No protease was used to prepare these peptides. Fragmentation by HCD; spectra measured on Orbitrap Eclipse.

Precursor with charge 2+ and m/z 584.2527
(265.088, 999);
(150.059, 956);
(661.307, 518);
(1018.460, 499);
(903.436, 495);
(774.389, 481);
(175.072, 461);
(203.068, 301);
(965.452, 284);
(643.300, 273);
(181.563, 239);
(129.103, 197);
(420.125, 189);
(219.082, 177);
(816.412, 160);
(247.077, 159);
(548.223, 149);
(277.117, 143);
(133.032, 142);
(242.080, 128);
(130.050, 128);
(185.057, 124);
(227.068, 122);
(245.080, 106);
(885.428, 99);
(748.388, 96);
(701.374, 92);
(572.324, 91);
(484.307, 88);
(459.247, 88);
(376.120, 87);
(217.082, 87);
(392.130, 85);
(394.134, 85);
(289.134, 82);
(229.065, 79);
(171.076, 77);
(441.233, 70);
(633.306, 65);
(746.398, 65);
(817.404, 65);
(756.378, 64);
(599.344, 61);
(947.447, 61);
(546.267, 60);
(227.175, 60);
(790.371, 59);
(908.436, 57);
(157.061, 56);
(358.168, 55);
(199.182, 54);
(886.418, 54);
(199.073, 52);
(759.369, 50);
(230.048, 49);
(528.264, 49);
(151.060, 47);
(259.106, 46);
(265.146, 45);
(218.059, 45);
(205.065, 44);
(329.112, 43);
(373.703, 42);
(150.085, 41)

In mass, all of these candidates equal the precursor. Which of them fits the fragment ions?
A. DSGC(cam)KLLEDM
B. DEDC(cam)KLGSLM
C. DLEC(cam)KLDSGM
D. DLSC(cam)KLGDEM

Answer: A
For the b and y ions, the match counts are 13 for A, 3 for B, 4 for C and 4 for D.

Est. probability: 99%
Interpreted peaks: y1 +M at 150.059, y2 +D at 265.088, y3 +E at 394.134, y6 +KLL at 748.388, y7 +C(cam) at 908.436, y8 +G at 965.452, b2 +DS at 203.068, b4 +GC(cam) at 420.125, b5 +K at 548.223, b6 +L at 661.307, b7 +L at 774.389, b8 +E at 903.436, b9 +D at 1018.460, y2-H2O at 247.077, y3-H2O at 376.120, y8-H2O at 947.447, b2-H2O at 185.057, b3-H2O at 242.080, b6-H2O at 643.300, b7-H2O at 756.378, b8-H2O at 885.428, b8-NH3 at 886.418, a2 at 175.072, a4 at 392.130, a6 at 633.306, a7 at 746.398, internal ED-CO at 217.082, internal ED-H2O at 227.068, internal ED at 245.080, internal C(cam)K at 289.134, internal LED at 358.168, internal GC(cam)KL at 459.247